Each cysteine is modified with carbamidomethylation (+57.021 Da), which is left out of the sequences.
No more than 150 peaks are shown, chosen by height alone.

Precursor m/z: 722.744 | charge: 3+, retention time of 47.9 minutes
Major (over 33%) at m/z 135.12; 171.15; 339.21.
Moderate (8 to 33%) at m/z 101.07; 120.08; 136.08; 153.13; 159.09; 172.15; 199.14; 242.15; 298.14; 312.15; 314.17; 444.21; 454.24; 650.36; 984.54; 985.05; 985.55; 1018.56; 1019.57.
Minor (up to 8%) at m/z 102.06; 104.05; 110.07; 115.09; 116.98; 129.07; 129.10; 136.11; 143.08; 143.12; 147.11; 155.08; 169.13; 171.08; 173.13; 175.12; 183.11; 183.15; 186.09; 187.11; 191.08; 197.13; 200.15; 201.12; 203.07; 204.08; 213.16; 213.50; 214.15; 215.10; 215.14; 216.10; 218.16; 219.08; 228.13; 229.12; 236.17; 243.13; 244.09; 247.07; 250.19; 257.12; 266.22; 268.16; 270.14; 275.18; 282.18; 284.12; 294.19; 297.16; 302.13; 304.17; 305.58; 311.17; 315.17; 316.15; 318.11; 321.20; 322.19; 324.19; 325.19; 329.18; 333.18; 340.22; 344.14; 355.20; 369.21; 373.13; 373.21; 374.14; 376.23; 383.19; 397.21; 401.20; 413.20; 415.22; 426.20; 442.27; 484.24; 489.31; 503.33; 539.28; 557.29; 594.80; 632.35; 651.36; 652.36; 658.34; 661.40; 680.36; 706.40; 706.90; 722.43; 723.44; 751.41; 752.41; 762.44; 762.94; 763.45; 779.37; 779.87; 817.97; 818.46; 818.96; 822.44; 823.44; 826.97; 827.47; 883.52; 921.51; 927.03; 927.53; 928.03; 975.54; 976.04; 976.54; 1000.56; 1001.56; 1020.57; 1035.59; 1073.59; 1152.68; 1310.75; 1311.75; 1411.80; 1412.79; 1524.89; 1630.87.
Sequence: VVDSLQLTGTK(+6)PVATPVDWK(+6)
Probability: 99%
Bond coverage: 16 of 19
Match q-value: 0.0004
Source protein: Peroxiredoxin-6 (Prdx6, O08709)
Protein's organism: Mus musculus
Neutral mass: 2165.210 Da
Ions assigned: 171.15: a2 | 339.21: y2 | 135.12: y1-18 | 199.14: b2 | 1018.56: y9 | 650.36: y5 | 159.09: imm(W) | 985.05: y18(2+) iso1 | 1019.57: y9 iso1 | 298.14: int(DSL-18) | 984.54: y18(2+) | 153.13: y1 | 454.24: y3 | 101.07: imm(Q) | 312.15: int(PVD) | 242.15: int(LQ) | 444.21: int(DSLQ) | 314.17: b3 | 172.15: a2 iso1 | 985.55: y18(2+) iso2 | 316.15: int(DSL) | 1411.80: y13 | 201.12: int(SL) | 651.36: y5 iso1 | 1310.75: y12 | 136.11: y1-17 | 169.13: int(PV-28) | 822.44: y7 | 751.41: y6 | 329.18: int(SLQ) | 369.21: int(PVAT) | 197.13: int(PV) | 818.46: y15-17(2+) | 322.19: y2-17 | 173.13: int(SL-28) | 383.19: b4-18 | 826.97: y15(2+) | 818.96: y15-17(2+) iso1 | 976.04: y18-17(2+) | 762.94: y14(2+) | 706.40: y13(2+) | 976.54: y18-17(2+) iso1 | 827.47: y15(2+) iso1 | 302.13: int(VDS) | 927.53: y17(2+) iso1 | 203.07: int(DS) | 340.22: y2 iso1 | 763.45: y14(2+) iso1 | 1412.79: y13 iso1 | 1000.56: y9-18 | 215.14: int(LT) | 927.03: y17(2+) | 415.22: int(VDSL) | 236.17: int(TK(+6)) | 1020.57: y9 iso2 | 284.12: int(VDS-18) | 200.15: b2 iso1 | 1152.68: y10 | 218.16: int(TK(+6)-18) | 401.20: b4 | 975.54: y18-18(2+) | 268.16: int(PVA) | 215.10: int(VD) | 373.21: a4 | 883.52: y16(2+) | 321.20: y2-18 | 187.11: int(VD-28) | 706.90: y13(2+) iso1 | 1311.75: y12 iso1 | 311.17: int(SLQ-18) | 823.44: y7 iso1 | 214.15: int(LQ-28) | 1524.89: y14 | 413.20: int(TPVD) | 270.14: int(ATP) | 817.97: y15-18(2+) | 752.41: y6 iso1 | 1001.56: y9-18 iso1 | 632.35: y5-18 | 183.11: int(SL-18) | 652.36: y5 iso2 | 928.03: y17(2+) iso2 | 921.51: y8 | 442.27: int(SLQL)

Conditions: Sample species: Mus musculus. Sample details: treatment: pulsed SILAC heavy lysine diet. The digesting enzyme was trypsin. The data were collected using HCD fragmentation.